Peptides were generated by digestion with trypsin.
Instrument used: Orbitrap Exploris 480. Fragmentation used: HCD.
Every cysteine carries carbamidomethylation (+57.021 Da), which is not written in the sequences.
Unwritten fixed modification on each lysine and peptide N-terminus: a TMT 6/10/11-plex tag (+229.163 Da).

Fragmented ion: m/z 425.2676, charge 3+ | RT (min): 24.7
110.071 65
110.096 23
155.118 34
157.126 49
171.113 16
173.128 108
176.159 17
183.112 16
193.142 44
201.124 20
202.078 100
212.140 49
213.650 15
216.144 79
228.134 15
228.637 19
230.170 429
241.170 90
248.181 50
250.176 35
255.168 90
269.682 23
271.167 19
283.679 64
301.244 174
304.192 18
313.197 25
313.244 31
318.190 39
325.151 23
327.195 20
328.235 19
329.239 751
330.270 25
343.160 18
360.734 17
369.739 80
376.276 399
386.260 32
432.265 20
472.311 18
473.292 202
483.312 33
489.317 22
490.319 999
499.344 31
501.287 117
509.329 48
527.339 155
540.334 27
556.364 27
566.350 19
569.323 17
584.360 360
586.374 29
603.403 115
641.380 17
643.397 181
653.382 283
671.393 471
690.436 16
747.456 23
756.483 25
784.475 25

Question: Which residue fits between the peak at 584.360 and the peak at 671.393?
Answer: The gap equals 87.033 and corresponds to serine (S), which has a residue mass of 87.032.

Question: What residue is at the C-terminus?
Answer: Lysine (K).

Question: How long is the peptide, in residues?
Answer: Its length is 8 residues.

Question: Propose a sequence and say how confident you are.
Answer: VPTGSLNK (99%)

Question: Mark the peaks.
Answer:
173.128,internal SL-CO
183.112,internal SL-H2O
201.124,internal SL
228.134,internal LN
230.170,whole tag
301.244,a(1)
329.239,b(1)
343.160,internal PTGS
376.276,y(1)
472.311,y(2)-H2O
473.292,y(2)-NH3
490.319,y(2)
499.344,a(3)
509.329,b(3)-H2O
527.339,b(3)
556.364,a(4)
566.350,b(4)-H2O
584.360,b(4)
586.374,y(3)-NH3
603.403,y(3)
643.397,a(5)
653.382,b(5)-H2O
671.393,b(5)
690.436,y(4)
747.456,y(5)
756.483,a(6)
784.475,b(6)